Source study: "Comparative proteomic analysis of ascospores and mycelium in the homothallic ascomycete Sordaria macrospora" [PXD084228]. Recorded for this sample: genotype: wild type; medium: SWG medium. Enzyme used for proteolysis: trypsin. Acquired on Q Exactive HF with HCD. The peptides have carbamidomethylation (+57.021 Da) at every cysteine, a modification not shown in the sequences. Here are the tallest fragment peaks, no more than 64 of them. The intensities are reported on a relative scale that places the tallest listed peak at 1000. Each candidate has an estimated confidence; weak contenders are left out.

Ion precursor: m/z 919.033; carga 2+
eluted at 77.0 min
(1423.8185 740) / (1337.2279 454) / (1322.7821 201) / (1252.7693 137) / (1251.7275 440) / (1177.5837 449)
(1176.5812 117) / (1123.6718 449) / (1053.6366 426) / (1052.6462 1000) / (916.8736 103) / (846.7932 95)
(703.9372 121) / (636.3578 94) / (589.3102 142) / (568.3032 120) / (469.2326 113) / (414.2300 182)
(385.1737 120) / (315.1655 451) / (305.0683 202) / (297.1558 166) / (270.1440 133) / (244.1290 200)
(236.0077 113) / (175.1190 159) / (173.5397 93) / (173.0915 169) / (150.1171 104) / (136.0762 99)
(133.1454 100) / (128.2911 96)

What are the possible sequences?
TAAAVTAQAPVLVENLLR
Estimated confidence: confident
Alternatives: none

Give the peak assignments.
y9	1052.6462
y13	1423.8185
b4	315.1655
y10	1123.6718
y11	1251.7275
y12	1322.7821
b3	244.1290
b5	414.2300
b2	173.0915
b4-H2O	297.1558
y1	175.1190
b7-H2O	568.3032

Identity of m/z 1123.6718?
At m/z 1123.6718 the ion is y10, which denotes the last 10 residues (APVLVENLLR), charge 1+.

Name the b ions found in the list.
b2, b3, b4 and b5.